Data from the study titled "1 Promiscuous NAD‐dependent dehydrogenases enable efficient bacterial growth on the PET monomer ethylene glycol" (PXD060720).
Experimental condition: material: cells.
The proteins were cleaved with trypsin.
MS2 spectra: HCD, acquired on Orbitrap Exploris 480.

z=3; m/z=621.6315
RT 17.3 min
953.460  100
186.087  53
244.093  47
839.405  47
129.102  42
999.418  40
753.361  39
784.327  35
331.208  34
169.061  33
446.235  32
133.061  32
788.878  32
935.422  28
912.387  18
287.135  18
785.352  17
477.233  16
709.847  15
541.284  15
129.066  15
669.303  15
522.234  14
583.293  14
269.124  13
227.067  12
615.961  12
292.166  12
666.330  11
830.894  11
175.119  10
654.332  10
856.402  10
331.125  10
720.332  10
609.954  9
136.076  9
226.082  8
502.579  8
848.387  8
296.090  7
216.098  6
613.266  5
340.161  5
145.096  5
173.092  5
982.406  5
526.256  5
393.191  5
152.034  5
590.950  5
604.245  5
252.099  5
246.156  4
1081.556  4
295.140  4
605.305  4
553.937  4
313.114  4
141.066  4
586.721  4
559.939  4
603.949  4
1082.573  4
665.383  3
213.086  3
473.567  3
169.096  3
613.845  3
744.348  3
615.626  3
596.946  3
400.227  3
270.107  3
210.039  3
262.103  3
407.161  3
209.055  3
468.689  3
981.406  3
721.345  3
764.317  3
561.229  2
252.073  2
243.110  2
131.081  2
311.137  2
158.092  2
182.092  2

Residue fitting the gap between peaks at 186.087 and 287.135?
A gap of 101.048 fits threonine (T), residue mass 101.048.

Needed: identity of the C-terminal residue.
Residue: arginine (R).

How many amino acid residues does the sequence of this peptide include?
Its length is 18 residues.

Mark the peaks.
953.46 y9+; 186.09 b2+; 244.09 SSS-H2O internal; 839.41 y16++; 753.36 y14++; 331.21 y3+; 169.06 b2-NH3+; 446.24 y4+; 788.88 y15++; 287.14 b3+; 477.23 y9++; 709.85 y13++; 541.28 y10++; 583.29 y5+; 269.12 b3-H2O+; 615.96 precursor-NH3+++; 292.17 YK internal; 666.33 y12++; 830.89 y16-NH3++; 175.12 y1+; 654.33 y6+; 856.40 y8+; 136.08 imm Y; 340.16 b4-H2O+; 145.10 TA-CO internal; 173.09 TA internal; 526.26 y15+++; 393.19 y7++; 1081.56 y10+; 559.94 y16+++; 169.10 PA internal; 615.63 precursor-H2O+++; 270.11 b3-NH3+; 262.10 SSS internal; 764.32 b8-H2O+; 158.09 a2+

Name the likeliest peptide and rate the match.
GQTASSSYKPAMAHN[Deamidated]GVR
Assignment confidence: high, 99%